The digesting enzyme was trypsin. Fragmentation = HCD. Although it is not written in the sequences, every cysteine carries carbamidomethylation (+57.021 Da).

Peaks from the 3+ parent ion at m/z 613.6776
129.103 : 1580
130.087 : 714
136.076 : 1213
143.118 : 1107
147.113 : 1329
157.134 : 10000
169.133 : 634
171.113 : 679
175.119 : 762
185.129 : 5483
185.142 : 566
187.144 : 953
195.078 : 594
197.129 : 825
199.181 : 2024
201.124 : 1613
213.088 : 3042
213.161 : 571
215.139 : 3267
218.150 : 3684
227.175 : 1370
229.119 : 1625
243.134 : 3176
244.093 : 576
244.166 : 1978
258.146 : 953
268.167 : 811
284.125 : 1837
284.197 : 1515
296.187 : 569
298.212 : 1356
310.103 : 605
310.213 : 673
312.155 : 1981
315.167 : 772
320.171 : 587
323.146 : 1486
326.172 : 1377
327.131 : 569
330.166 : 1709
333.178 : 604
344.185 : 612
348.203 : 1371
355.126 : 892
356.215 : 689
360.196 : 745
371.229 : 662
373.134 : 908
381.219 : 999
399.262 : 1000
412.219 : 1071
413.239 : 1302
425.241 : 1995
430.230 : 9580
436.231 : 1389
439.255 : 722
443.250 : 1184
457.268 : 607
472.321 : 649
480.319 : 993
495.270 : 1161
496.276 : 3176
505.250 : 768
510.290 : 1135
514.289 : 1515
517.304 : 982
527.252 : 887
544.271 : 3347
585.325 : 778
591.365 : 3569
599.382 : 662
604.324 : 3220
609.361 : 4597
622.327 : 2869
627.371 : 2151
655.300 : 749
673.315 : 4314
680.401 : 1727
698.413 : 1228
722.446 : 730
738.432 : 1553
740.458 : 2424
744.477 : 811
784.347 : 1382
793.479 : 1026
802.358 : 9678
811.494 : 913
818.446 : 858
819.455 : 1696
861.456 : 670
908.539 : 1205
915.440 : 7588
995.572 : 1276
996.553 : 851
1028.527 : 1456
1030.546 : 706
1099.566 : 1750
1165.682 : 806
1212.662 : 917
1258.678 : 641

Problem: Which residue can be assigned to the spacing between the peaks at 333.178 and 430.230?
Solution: gap=97.052; residue=proline (P); residue mass=97.053

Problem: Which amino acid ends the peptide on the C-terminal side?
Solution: Residue: lysine (K).

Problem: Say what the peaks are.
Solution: 147.113 = y_1 +K, 218.150 = y_2 +A, 333.178 = y_3 +D, 430.230 = y_4 +P, 544.271 = y_5 +N, 673.315 = y_6 +E, 802.358 = y_7 +E, 915.440 = y_8 +I, 1028.527 = y_9 +I, 1099.566 = y_10 +A, 185.129 = b_2 +AI, 284.197 = b_3 +V, 413.239 = b_4 +E, 514.289 = b_5 +T, 627.371 = b_6 +I, 740.458 = b_7 +I, 811.494 = b_8 +A, 129.103 = y_1-H2O, 130.087 = y_1-NH3, 201.124 = y_2-NH3, 315.167 = y_3-H2O, 412.219 = y_4-H2O, 527.252 = y_5-NH3, 655.300 = y_6-H2O, 784.347 = y_7-H2O, 496.276 = b_5-H2O, 609.361 = b_6-H2O, 722.446 = b_7-H2O, 793.479 = b_8-H2O, 157.134 = a_2, 187.144 = int TI-CO, 197.129 = int TI-H2O, 199.181 = int II-CO, 213.088 = int PD, 213.161 = int IV, 215.139 = int TI, 227.175 = int II, 229.119 = int VE, 243.134 = int IE, 244.093 = int EN, 284.125 = int PDA, 298.212 = int IIA, 312.155 = int VET-H2O, 326.172 = int ETI-H2O, 327.131 = int NPD, 330.166 = int VET, 344.185 = int ETI, 355.126 = int EEN-H2O, 356.215 = int IIE, 373.134 = int EEN, 399.262 = int TIIA, 443.250 = int IVET, 457.268 = int ETII

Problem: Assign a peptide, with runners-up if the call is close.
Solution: {"AIVETIIAIIEENPDAK": "99%"}
Another precursor seems to contribute: NAHISVPVLELLGLSGLFPIHPK, charge 4, m/z 613.61; its peaks: 244.166 = y_2, 323.146 = b_3, 436.231 = b_4, 591.365 = y_5, 738.432 = y_6, 908.539 = y_8, 995.572 = y_9, 1165.682 = y_11